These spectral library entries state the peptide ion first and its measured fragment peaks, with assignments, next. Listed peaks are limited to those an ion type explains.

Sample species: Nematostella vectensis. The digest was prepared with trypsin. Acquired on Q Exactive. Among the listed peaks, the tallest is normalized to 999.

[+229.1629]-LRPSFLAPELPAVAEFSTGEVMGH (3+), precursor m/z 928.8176
mz[102.05]=28 [Imm-E]
mz[110.07]=209 [Imm-H]
mz[120.08]=92 [Imm-F]
mz[141.10]=103 [AP-28 internal]
mz[143.12]=25 [AV-28 internal]
mz[156.07]=390 [y1]
mz[169.09]=318 [AP internal]
mz[171.11]=35 [AV internal]
mz[195.09]=52 [y2-18]
mz[199.11]=53 [PE-28 internal]
mz[201.08]=37 [AE internal]
mz[213.10]=352 [y2]
mz[227.10]=168 [PE internal]
mz[230.17]=65 [cleaved tag]
mz[268.16]=143 [PAV internal]
mz[288.12]=23 [TGE internal]
mz[298.14]=29 [APE internal]
mz[300.15]=26 [VAE internal]
mz[339.20]=62 [PAVA internal]
mz[343.25]=25 [b1]
mz[344.13]=187 [y3]
mz[443.20]=82 [y4]
mz[468.24]=52 [PAVAE internal]
mz[499.35]=24 [b2]
mz[615.31]=28 [PAVAEF internal]
mz[629.26]=69 [y6]
mz[730.31]=65 [y7]
mz[817.34]=92 [y8]
mz[915.59]=93 [a6]
mz[926.55]=23 [b6-17]
mz[943.58]=117 [b6]
mz[964.41]=73 [y9]
mz[986.62]=145 [a7]
mz[997.59]=40 [b7-17]
mz[1014.62]=412 [b7]
mz[1093.45]=43 [y10]
mz[1111.67]=80 [b8]
mz[1164.48]=80 [y11]
mz[1212.71]=254 [a9]
mz[1240.71]=999 [b9]
mz[1263.55]=25 [y12]
mz[1325.80]=165 [a10]
mz[1353.79]=523 [b10]
mz[1431.64]=87 [y14]
mz[1450.84]=91 [b11]
mz[1493.89]=31 [a12]
mz[1521.88]=251 [b12]
mz[1592.95]=26 [a13]
mz[1620.95]=105 [b13]
mz[1691.98]=59 [b14]
mz[1821.02]=72 [b15]
Certainty: 99%

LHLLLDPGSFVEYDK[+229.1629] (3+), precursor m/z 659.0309
mz[102.05]=111 [Imm-E]
mz[110.07]=412 [Imm-H]
mz[120.08]=999 [Imm-F]
mz[136.08]=256 [Imm-Y]
mz[155.08]=69 [PG internal]
mz[201.12]=74 [LD-28 internal]
mz[223.15]=40 [a2]
mz[224.10]=95 [PGS-18 internal]
mz[229.12]=65 [LD internal]
mz[230.17]=530 [cleaved tag]
mz[242.11]=31 [PGS internal]
mz[246.16]=49 [y2^2]
mz[251.15]=274 [b2]
mz[364.23]=268 [b3]
mz[376.27]=638 [y1]
mz[449.32]=24 [a4]
mz[477.32]=128 [b4]
mz[491.30]=303 [y2]
mz[590.40]=101 [b5]
mz[654.36]=341 [y3]
mz[705.43]=248 [b6]
mz[765.39]=69 [y4-18]
mz[783.41]=335 [y4]
mz[859.50]=51 [b8]
mz[882.47]=43 [y5]
mz[928.52]=133 [b9-18]
mz[946.53]=87 [b9]
mz[1075.59]=35 [b10-18]
mz[1093.60]=42 [b10]
Certainty: 99%

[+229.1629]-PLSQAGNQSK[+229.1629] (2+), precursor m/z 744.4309
mz[230.17]=999 [cleaved tag]
mz[376.27]=186 [y1]
mz[412.31]=158 [a2]
mz[440.31]=219 [b2]
mz[463.31]=143 [y2]
mz[499.34]=47 [a3]
mz[527.34]=167 [b3]
mz[591.36]=71 [y3]
mz[627.40]=66 [a4]
mz[637.39]=42 [b4-18]
mz[655.40]=180 [b4]
mz[705.41]=49 [y4]
mz[735.42]=108 [precursor-18^2]
mz[762.43]=214 [y5]
mz[783.45]=62 [b6]
mz[833.46]=245 [y6]
mz[897.50]=92 [b7]
mz[961.52]=85 [y7]
mz[1025.55]=82 [b8]
mz[1048.55]=246 [y8]
mz[1112.58]=37 [b9]
mz[1161.64]=61 [y9]
Certainty: 99%